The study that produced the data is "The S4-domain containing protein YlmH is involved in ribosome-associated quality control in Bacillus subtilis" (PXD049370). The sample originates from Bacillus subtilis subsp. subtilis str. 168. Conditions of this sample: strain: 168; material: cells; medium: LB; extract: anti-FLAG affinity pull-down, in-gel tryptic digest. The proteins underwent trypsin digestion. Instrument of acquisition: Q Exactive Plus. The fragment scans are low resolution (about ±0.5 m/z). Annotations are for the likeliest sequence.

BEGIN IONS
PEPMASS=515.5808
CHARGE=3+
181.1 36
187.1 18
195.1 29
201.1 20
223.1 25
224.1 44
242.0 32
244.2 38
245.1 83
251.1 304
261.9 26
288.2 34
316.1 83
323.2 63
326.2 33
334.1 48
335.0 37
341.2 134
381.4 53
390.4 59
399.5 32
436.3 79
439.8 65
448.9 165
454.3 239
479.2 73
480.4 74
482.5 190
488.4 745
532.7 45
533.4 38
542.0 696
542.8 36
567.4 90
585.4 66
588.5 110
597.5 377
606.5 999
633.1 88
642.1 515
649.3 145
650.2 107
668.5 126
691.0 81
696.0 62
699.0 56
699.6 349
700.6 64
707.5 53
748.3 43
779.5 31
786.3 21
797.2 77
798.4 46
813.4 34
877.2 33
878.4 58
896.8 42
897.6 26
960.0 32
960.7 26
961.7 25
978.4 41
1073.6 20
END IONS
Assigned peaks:
- 245.1: b2-H2O
- 316.1: b3-H2O
- 334.1: b3
- 341.2: y3
- 399.5: y7++
- 436.3: y4-H2O
- 448.9: y8++
- 454.3: y4
- 542.0: y10++
- 567.4: y5
- 597.5: y11-H2O++
- 606.5: y11++
- 633.1: y12-H2O++
- 642.1: y12++
- 649.3: b6
- 668.5: y6
- 691.0: b13-H2O++ or y13-NH3++
- 699.6: y13++
- 748.3: b7
- 779.5: y7-H2O
- 978.4: b9
Assignment: M[Oxidation]N[Deamidated]AEGEVETILGHK 85%
PTMs: oxidation on M1 and deamidation on N2
Chemical formula: C64H105N17O25S
Precursor mass error: +1.1 ppm
Cleavages seen: 10 of 13
Measured neutral mass: 1543.721 Da